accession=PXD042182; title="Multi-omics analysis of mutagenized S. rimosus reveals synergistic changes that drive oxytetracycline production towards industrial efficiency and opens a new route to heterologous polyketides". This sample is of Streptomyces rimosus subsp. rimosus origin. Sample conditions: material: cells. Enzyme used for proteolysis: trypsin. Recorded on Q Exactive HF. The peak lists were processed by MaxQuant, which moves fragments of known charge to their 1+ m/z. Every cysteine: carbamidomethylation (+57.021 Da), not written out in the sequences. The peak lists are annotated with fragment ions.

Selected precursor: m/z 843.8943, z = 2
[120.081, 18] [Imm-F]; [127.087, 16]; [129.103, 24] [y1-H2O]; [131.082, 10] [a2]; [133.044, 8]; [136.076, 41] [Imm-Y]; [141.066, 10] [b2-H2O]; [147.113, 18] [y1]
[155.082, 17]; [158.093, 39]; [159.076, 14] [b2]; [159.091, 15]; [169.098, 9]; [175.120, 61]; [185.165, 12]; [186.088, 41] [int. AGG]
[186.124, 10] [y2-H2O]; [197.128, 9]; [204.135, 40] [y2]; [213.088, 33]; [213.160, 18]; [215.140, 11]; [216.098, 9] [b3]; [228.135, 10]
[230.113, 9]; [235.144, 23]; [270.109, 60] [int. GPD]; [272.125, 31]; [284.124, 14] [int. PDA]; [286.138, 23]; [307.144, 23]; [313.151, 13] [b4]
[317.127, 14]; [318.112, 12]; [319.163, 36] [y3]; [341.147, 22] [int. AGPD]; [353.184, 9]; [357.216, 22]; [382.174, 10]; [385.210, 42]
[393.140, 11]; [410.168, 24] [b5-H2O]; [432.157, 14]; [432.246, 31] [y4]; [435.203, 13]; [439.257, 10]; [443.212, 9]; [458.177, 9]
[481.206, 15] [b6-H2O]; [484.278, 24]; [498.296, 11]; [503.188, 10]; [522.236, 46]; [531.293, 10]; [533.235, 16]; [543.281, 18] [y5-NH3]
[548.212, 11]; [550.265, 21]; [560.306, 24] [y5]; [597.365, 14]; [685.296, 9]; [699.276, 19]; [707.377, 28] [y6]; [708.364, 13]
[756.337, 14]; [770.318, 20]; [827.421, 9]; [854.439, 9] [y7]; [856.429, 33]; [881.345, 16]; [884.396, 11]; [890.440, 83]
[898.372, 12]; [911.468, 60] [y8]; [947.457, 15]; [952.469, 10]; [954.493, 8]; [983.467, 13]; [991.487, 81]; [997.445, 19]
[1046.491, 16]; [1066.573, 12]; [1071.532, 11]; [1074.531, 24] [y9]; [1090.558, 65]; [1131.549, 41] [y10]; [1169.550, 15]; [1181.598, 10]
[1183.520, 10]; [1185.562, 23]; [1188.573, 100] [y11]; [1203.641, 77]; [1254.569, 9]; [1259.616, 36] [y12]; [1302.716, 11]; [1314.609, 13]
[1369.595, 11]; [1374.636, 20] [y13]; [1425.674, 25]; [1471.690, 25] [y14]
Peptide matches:
1. SAGPDAGGYGFFQLDGK, 0.99
Theoretical neutral mass: 1685.7686 Da
Explained intensity: 37%
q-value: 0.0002
Protein match: 27 kDa antigen Cfp30B (SRIMR7_35400, A0ABY3ZBA5)
Residues: 38-54
Neutral mass: 1685.774 Da
Order not shown by the fragments: S1-A2